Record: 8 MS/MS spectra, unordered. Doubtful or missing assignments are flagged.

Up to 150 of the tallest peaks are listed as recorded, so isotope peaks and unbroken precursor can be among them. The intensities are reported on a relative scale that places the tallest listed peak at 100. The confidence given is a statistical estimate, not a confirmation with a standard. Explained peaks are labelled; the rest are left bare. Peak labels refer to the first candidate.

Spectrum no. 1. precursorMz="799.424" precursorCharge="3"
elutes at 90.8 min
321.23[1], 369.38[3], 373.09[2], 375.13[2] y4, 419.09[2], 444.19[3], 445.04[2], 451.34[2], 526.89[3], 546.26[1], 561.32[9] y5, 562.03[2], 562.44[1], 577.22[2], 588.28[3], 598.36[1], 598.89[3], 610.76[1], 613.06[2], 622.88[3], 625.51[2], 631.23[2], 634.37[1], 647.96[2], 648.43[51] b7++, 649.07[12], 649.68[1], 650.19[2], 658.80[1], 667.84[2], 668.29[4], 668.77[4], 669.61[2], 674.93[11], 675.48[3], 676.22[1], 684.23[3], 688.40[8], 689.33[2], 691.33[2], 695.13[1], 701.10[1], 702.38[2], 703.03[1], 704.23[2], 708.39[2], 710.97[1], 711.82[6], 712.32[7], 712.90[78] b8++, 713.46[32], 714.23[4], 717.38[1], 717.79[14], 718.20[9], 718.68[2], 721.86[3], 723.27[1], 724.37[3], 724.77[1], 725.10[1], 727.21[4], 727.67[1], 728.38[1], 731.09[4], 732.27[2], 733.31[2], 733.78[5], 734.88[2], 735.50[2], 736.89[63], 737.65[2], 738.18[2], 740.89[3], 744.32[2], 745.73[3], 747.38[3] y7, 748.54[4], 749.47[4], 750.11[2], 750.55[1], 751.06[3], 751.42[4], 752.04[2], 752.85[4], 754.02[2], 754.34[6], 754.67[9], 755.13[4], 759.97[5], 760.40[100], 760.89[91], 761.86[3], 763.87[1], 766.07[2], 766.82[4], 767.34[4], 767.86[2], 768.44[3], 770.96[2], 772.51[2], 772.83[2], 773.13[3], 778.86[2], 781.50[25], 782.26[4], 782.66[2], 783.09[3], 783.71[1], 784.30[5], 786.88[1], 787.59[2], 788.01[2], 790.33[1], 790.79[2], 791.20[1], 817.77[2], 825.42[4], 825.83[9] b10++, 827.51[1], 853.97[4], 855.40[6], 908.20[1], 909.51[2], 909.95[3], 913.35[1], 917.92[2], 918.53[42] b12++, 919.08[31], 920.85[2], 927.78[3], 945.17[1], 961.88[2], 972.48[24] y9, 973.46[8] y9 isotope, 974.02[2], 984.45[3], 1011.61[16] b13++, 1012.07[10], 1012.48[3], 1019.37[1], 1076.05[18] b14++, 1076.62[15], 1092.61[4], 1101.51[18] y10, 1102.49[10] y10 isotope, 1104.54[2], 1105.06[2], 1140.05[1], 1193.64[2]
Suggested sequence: [TMTpro]-K[TMTpro]VTN[Deamidated]GSVEPQGEWEGAV 95%
PTMs: a TMTpro tag on the N-terminus, a TMTpro tag on K1 and deamidation on N4 | Chemical formula: C93[13C]14H168N22[15N]4O35 | Matched intensity: 28% | Source protein: Protein GPR107 (GPR107, Q5VW38) | Protein positions: 584-600 | Taxon: Homo sapiens | Observed mass: 2395.250 Da | Order not fixed by the main ion series: K1-V7, P9-Q10, G11-E12, G15-V17

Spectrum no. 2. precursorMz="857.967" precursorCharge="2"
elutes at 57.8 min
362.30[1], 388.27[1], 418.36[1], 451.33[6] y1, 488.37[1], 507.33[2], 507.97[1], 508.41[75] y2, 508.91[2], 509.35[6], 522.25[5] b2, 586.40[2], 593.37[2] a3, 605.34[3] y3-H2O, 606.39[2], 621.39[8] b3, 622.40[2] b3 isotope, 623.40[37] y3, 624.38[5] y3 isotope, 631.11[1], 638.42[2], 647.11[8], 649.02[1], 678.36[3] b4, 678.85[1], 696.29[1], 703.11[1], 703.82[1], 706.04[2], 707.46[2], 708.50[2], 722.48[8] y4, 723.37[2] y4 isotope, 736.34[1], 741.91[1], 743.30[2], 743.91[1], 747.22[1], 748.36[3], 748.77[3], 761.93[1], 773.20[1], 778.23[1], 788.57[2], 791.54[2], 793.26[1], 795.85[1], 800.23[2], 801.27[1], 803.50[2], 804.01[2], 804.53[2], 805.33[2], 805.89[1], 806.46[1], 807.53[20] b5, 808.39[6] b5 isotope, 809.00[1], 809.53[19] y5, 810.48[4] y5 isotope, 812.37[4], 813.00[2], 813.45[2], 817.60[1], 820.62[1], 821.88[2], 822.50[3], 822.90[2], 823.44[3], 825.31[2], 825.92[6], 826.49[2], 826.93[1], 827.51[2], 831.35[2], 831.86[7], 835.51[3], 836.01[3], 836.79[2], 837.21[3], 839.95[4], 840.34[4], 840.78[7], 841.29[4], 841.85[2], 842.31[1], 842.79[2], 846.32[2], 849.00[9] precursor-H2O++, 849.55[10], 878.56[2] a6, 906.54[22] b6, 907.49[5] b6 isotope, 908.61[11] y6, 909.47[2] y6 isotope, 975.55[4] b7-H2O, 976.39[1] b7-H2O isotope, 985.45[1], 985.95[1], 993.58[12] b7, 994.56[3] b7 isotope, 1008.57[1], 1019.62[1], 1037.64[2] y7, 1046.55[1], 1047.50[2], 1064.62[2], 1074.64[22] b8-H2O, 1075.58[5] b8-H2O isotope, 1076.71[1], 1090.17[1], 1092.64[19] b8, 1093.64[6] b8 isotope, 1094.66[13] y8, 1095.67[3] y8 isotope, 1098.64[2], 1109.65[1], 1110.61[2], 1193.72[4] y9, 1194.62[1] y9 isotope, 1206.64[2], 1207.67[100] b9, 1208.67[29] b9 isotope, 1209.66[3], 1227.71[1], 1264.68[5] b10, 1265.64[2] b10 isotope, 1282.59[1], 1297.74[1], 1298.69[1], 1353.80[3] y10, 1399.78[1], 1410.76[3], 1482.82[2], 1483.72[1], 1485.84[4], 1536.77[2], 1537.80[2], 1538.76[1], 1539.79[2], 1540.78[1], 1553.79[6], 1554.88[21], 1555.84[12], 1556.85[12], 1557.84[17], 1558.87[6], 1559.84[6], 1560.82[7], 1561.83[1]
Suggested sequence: [TMTpro]-GC[Carbamidomethyl]VGEVSVN[Deamidated]GK[TMTpro] 99%
PTMs: a TMTpro tag on the N-terminus, carbamidomethylation on C2, deamidation on N9 and a TMTpro tag on K11 | Chemical formula: C60[13C]14H125N15[15N]4O24S | Matched intensity: 62% | Source protein: Basement membrane-specific heparan sulfate proteoglycan core protein (HSPG2, P98160) | Protein positions: 4075-4085 | Taxon: Homo sapiens | Observed mass: 1713.919 Da | Order not fixed by the main ion series: none

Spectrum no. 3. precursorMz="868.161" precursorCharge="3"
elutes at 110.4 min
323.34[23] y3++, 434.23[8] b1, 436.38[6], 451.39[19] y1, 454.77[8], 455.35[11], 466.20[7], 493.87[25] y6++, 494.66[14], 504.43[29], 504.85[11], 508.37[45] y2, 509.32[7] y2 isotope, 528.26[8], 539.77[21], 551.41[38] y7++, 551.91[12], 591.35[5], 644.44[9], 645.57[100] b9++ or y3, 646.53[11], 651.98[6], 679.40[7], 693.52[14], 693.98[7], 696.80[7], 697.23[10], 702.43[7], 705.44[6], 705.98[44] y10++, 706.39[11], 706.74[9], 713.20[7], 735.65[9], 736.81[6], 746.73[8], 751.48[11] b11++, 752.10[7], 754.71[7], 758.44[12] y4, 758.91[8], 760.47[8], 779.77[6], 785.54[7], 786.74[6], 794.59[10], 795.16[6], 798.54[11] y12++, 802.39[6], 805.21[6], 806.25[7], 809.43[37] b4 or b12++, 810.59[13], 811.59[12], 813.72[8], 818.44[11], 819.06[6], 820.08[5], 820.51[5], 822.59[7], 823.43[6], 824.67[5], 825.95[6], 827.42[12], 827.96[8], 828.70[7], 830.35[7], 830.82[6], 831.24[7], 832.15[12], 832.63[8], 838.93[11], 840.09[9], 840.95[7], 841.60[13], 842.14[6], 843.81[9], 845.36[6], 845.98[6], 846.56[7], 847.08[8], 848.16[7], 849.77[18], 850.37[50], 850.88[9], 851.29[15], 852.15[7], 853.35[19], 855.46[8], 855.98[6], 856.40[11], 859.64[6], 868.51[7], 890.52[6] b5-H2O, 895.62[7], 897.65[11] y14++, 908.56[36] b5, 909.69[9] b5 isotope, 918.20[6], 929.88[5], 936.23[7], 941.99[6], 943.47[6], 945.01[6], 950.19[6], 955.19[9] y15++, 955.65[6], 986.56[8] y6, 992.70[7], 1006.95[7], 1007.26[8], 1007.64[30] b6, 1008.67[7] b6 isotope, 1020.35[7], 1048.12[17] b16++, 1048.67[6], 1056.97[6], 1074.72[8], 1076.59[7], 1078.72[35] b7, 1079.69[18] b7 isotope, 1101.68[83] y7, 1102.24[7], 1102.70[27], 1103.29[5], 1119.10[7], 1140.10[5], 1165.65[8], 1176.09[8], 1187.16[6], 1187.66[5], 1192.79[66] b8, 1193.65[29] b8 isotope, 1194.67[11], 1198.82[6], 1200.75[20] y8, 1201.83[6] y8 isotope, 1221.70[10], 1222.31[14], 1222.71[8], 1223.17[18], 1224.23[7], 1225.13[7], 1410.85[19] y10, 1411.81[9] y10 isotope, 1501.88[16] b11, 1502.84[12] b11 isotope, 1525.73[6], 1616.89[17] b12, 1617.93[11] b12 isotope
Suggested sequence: [TMTpro]-ELFDVVANPLVN[Deamidated]DLIHGK[TMTpro] 98%
PTMs: a TMTpro tag on the N-terminus, deamidation on N12 and a TMTpro tag on K18 | Chemical formula: C107[13C]14H194N24[15N]4O34 | Matched intensity: 46% | Source protein: Kinesin-like protein KIF23 (KIF23, Q02241) | Protein positions: 87-104 | Taxon: Homo sapiens | Observed mass: 2601.461 Da | Order not fixed by the main ion series: L2-F3, P9-L10, D13-L14

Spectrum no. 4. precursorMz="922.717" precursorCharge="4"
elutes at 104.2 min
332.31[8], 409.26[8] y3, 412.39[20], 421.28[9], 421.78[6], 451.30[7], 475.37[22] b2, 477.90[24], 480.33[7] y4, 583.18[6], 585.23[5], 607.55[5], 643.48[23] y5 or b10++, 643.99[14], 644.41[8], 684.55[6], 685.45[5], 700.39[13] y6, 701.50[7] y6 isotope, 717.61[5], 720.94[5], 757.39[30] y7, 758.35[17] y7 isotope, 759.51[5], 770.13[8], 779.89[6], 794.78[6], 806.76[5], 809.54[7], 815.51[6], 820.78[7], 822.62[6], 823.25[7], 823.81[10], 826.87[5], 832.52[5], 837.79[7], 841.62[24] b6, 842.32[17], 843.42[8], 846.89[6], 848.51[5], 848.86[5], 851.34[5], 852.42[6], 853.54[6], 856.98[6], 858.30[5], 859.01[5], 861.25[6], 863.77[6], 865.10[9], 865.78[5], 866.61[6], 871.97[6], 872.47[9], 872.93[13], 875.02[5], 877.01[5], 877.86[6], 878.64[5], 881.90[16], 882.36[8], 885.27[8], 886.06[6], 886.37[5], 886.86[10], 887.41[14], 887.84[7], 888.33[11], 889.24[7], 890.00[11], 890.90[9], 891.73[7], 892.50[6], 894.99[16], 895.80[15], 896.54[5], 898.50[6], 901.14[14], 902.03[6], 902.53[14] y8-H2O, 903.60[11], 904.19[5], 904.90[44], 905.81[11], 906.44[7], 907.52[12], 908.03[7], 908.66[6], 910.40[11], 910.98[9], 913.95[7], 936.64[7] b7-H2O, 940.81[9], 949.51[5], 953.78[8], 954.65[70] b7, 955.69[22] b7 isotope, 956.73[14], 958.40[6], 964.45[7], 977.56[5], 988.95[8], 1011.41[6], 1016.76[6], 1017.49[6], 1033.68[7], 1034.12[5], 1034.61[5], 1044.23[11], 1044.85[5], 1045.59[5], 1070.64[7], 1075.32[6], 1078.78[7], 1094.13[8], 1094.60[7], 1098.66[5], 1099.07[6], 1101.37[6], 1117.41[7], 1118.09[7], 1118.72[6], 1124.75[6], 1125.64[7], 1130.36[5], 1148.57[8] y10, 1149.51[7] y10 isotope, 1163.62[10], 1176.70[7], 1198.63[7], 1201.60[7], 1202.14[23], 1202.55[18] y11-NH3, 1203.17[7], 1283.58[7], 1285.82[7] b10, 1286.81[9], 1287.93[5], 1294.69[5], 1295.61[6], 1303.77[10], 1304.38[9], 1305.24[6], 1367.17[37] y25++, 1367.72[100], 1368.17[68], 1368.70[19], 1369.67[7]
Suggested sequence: [TMTpro]-AVPPTAIPAYPGVVYQDGFYGADLYGGYAAYR isolated at M+1 90%
PTMs: a TMTpro tag on the N-terminus | Chemical formula: C169[13C]7H249N37[15N]2O48 | Matched intensity: 22% | Source protein: RNA binding protein fox-1 homolog 2 (RBFOX2, O43251) | Protein positions: 298-329 | Taxon: Homo sapiens | Observed mass: 3686.839 Da (M+1 peak) | Order not fixed by the main ion series: A1-V2, P3-A6, P8-Y10, P11-A22, D23-Y25, G27-Y28, A30-R32

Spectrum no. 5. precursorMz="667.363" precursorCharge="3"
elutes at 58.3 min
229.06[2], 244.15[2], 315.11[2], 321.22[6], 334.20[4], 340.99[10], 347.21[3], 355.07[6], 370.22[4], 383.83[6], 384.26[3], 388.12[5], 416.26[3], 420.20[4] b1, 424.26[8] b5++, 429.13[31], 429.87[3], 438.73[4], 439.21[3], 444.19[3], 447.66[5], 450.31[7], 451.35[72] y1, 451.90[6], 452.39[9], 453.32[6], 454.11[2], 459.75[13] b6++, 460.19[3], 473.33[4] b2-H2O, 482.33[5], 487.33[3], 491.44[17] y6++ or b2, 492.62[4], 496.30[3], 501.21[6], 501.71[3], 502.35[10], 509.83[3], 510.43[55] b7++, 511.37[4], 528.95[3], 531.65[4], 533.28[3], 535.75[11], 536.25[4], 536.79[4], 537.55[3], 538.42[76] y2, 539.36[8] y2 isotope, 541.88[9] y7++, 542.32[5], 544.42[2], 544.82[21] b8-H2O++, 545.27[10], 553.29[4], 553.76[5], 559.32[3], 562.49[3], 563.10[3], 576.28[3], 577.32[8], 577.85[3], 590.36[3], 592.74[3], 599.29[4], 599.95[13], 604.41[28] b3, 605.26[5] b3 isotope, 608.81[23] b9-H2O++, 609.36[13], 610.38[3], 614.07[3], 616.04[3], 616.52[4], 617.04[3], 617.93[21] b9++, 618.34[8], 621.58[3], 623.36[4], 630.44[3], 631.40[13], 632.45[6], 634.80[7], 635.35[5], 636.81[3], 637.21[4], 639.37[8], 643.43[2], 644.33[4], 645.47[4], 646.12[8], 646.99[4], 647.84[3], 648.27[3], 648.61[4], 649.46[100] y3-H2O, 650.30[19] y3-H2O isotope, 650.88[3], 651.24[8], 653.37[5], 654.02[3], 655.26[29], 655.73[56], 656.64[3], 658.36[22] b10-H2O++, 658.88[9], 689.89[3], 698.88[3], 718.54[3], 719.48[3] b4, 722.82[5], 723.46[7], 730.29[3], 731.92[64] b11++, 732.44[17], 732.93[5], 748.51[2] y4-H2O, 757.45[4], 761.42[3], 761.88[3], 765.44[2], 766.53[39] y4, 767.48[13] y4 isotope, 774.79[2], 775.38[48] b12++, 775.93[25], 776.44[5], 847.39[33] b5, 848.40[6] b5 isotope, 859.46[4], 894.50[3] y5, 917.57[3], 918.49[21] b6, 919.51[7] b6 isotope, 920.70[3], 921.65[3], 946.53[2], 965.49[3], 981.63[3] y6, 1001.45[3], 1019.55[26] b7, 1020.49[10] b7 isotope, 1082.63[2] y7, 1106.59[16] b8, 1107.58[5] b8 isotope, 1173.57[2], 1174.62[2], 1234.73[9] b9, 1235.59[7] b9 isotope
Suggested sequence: [TMTpro]-DALN[Deamidated]QATSQVESK[TMTpro] 80%; else [TMTpro]-DALNQ[Deamidated]ATSQVESK[TMTpro] 15%
Source protein: Ribosome-binding protein 1 (RRBP1, Q9P2E9) | Protein positions: 807-819 | Taxon: Homo sapiens | Observed mass: 1999.067 Da

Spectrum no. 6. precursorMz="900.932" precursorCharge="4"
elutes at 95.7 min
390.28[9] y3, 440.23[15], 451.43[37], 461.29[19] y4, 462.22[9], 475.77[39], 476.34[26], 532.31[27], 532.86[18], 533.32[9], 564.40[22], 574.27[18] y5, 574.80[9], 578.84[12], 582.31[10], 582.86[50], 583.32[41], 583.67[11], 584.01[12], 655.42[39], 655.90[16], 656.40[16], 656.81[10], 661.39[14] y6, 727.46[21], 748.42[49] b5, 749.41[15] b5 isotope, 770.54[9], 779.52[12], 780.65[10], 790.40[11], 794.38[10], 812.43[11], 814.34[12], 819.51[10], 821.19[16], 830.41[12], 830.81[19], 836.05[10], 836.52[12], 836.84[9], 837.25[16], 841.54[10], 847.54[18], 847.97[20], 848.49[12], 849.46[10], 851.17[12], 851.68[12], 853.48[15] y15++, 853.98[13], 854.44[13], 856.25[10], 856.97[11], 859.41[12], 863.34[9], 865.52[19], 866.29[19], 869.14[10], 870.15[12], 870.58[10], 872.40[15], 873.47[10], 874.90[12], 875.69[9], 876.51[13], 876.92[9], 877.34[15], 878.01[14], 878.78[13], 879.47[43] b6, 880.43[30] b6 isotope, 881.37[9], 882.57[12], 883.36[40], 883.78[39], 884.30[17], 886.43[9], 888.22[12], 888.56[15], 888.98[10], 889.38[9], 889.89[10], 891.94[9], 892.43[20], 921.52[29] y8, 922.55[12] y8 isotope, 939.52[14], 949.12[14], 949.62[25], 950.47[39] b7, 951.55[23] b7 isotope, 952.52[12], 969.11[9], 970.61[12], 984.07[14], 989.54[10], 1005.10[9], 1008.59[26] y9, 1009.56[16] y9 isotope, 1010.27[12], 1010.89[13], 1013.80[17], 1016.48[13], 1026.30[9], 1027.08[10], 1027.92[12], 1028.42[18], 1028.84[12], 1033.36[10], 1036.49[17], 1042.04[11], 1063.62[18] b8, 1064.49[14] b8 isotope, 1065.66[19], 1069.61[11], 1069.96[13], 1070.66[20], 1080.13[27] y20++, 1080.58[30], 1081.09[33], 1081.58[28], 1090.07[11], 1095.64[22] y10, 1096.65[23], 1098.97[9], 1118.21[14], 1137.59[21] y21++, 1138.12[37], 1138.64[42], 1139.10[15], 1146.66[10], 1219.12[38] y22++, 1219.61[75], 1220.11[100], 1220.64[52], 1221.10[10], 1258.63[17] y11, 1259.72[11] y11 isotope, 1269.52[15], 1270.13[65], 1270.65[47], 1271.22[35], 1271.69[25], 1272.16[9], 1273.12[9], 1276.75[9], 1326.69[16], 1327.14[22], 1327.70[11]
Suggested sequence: [TMTpro]-EGEAGMALTYDPTAAIQN[Deamidated]GFYSSPYSIATNR 55%
Observed mass: 3599.699 Da

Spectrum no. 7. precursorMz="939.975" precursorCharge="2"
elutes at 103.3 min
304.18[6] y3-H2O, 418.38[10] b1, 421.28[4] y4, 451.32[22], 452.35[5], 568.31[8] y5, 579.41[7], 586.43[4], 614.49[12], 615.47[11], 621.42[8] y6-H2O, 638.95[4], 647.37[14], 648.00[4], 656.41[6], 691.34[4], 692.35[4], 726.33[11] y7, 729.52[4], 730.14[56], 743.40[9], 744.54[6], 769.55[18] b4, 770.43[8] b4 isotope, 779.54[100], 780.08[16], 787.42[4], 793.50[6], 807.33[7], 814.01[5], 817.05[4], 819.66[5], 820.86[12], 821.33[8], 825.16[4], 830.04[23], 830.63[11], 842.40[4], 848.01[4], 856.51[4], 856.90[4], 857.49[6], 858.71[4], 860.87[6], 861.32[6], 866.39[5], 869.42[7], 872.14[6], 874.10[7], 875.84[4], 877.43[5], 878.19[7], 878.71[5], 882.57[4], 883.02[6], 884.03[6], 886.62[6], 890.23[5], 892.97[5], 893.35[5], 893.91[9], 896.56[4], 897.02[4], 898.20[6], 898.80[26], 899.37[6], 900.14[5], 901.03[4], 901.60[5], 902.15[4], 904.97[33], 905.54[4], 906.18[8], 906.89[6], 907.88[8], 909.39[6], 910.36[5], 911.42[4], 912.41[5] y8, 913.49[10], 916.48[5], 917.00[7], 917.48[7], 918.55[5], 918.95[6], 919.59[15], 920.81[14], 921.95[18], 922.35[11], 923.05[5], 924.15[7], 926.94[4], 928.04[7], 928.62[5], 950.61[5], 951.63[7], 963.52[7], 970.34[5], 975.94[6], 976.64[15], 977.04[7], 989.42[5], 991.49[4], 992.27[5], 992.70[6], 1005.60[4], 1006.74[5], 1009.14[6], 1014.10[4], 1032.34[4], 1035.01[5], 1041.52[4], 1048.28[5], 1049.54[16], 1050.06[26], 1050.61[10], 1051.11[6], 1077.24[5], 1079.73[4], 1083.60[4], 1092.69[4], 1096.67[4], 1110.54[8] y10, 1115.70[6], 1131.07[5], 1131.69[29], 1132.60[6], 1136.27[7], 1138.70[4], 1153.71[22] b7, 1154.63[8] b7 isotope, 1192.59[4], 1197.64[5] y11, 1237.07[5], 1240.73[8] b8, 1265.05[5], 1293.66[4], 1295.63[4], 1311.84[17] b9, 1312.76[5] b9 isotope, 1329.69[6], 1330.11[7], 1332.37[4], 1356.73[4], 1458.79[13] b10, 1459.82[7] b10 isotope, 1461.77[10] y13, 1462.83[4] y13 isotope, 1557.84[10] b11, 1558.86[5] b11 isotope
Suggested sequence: [TMTpro]-IYTSPTWSAFVTDS 90%
PTMs: a TMTpro tag on the N-terminus | Chemical formula: C81[13C]7H128N16[15N]2O27 | Matched intensity: 16% | Source protein: Galectin-3-binding protein (LGALS3BP, Q08380) | Protein positions: 408-421 | Taxon: Homo sapiens | Observed mass: 1877.935 Da | Order not fixed by the main ion series: Y2-T3, P5-T6, T12-S14

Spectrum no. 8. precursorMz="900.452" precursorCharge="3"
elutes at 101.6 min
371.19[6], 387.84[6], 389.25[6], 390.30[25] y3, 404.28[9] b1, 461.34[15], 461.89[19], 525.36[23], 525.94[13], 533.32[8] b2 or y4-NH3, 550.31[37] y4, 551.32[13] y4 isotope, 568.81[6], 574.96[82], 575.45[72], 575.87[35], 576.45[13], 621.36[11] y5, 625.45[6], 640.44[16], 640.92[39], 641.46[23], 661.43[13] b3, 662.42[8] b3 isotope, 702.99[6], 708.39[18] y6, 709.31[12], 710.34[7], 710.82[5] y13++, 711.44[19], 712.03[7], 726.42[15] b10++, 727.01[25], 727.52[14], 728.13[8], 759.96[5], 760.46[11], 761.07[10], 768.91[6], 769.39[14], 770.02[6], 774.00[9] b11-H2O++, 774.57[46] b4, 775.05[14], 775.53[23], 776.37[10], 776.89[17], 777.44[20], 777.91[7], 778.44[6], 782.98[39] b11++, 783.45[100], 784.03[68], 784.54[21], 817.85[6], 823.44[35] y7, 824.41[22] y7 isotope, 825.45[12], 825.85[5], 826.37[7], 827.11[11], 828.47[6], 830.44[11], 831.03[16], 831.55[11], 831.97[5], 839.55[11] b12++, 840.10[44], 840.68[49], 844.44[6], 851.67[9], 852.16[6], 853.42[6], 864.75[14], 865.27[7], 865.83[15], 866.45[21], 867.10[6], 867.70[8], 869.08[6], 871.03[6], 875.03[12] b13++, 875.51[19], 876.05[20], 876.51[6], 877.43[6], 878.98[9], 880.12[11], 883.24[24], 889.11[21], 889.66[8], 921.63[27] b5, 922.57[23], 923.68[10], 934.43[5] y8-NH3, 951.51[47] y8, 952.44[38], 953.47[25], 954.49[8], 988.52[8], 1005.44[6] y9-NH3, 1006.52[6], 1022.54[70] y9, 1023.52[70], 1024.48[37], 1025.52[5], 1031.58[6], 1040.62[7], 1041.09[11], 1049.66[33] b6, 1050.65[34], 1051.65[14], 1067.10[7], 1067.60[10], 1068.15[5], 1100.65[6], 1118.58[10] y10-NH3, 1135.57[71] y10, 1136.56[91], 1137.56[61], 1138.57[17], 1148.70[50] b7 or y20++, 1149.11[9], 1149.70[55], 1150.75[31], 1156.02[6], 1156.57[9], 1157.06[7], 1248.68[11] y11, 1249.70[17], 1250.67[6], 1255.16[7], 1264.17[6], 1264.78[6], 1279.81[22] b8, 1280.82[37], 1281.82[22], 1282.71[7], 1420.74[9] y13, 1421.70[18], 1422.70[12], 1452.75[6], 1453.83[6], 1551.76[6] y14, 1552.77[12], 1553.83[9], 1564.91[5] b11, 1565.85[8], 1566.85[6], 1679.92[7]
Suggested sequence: [TMTpro]-VEQLFQVMN[Deamidated]GILAQDSAC[Carbamidomethyl]SQR 95%
PTMs: a TMTpro tag on the N-terminus, deamidation on N9 and carbamidomethylation on C18 | Chemical formula: C108[13C]7H188N30[15N]2O38S2 | Matched intensity: 26% | Source protein: DNA-dependent protein kinase catalytic subunit (PRKDC, P78527) | Protein positions: 3764-3784 | Taxon: Homo sapiens | Observed mass: 2698.334 Da | Order not fixed by the main ion series: E2-Q3, N9-G10, S19-R21

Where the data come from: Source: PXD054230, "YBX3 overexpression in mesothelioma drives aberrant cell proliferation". The sample is from Homo sapiens. OOPS (AGPC phase partition) interfaces and inputs solubilised in RapiGest, reduced, alkylated, trypsin digested, TMTpro labelled, high-pH reverse-phase fractionated; nano-LC C18 on Orbitrap Eclipse, DDA with TMT MS2/MS3. Experimental condition: material: cultured cells; extract: OOPS interface (RNA-bound proteins); mixed conditions: mesothelioma patient-derived cell lines 7T, 8T, 13T and healthy primary control cells. Proteolysis: trypsin. Fragmentation | CID. Fragments were measured at unit resolution, so match them within 0.5 m/z.